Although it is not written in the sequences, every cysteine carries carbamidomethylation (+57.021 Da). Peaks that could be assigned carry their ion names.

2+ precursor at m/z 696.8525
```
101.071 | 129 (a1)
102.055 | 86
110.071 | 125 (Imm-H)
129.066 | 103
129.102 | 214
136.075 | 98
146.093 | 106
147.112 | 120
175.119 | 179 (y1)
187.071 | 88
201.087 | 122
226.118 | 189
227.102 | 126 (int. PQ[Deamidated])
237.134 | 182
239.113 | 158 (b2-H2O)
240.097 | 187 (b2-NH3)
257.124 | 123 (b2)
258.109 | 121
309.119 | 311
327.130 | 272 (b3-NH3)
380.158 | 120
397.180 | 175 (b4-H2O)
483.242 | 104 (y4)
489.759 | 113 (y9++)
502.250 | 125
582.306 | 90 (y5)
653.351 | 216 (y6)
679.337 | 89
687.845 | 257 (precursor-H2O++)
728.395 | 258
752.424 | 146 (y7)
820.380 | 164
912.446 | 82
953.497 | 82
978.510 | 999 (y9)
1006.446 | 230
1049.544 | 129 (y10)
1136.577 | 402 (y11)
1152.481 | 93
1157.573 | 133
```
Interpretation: QQSAPQ[Deamidated]VAVNGHR
Estimated probability: 99%
Not ruled out: -
Modified residues: deamidation on Q6
Molecular formula: C57H93N21O20
Error: -0.1 ppm
Explained intensity: 56%
Cleavages seen: 8 of 12
Source protein: Epidermal growth factor receptor kinase substrate 8-like protein 1 (EPS8L1, Q8TE68)
Position in protein: 452-464
Stretches of unproven order: P5-Q6, N10-H12

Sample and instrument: Sample source (organism): Homo sapiens. Sample details: strain: OVISE; material: cultured cells; genotype: ARID1A mutant with tet-inducible wild-type ARID1A; treatment: vehicle (DMSO); time: 96 h; medium: RPMI 1640 with 10% fetal calf serum. The digestion used trypsin. Fragmented by HCD.